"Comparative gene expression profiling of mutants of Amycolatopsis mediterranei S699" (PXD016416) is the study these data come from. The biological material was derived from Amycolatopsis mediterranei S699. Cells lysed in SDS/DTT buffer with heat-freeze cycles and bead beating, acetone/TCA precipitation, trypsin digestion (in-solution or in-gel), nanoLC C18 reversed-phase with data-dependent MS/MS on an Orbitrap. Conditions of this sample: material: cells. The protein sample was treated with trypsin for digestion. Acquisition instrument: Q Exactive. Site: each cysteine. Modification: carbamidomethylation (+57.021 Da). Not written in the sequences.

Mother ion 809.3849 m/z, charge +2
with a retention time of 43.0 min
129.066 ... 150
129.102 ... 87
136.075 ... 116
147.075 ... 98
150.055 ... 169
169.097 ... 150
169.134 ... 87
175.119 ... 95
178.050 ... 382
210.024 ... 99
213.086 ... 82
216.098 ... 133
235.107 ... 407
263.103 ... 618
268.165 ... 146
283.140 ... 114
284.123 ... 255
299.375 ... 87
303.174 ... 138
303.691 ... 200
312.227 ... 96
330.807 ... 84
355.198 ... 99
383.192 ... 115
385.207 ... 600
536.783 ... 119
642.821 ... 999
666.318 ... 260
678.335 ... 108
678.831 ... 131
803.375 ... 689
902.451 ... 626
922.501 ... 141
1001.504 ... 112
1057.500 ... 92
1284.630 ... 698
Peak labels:
- y1, 175.119
- y2, 303.174
- y5, 666.318
- y6, 803.375
- y7, 902.451
- y8, 1001.504
- y9++, 536.783
- y11, 1284.630
- y11++, 642.821
- y12++, 678.335
- b2, 263.103
- a2, 235.107
- int. AP, 169.097
- int. PD, 213.086
- int. APD, 284.123
- int. PDAV, 383.192
- int. DAVV, 385.207
- Y immonium, 136.075
- y12++ iso1, 678.831
Putative IDs: {"DFAPDAVVHYAEQR": "99%"}
Modifications: none | Chemical formula: C72H104N20O23 | Precursor error: -1.9 ppm | Order not fixed by the main ion series: D1-F2, P4-D5, Y10-E12